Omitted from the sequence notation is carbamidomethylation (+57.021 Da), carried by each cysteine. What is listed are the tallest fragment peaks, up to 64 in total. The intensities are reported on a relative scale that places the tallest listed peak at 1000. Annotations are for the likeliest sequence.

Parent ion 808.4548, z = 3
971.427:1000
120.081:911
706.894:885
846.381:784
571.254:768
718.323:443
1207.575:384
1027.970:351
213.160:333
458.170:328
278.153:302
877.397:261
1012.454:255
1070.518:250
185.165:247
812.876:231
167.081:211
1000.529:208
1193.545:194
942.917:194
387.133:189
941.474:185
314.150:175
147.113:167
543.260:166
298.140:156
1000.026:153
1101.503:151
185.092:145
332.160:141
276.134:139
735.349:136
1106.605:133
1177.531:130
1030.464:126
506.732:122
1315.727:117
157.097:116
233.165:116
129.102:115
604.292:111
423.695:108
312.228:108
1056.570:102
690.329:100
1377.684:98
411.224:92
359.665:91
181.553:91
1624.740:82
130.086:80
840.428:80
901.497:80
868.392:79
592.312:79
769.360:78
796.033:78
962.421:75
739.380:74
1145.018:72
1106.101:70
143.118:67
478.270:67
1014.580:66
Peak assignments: y1-H2O 129.102 | y1-NH3 130.086 | y1 147.113 | a2 185.165 | b2 213.160 | b3 312.228 | y8 901.497 | y17^2 1000.026 | y17^2 iso1 1000.529 | y9 1014.580 | y18^2 1056.570 | y19^2 1106.101 | y19^2 iso1 1106.605
Potential peptides:
1. VLVLSQDYGK[Propionyl]HLLGVEDLLQK [35%]
Neutral mass: 2422.343 Da

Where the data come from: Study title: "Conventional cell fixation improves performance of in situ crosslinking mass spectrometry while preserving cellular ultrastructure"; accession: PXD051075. The study's record names Escherichia coli and Homo sapiens. enzyme=trypsin. Setup: Orbitrap Eclipse, HCD.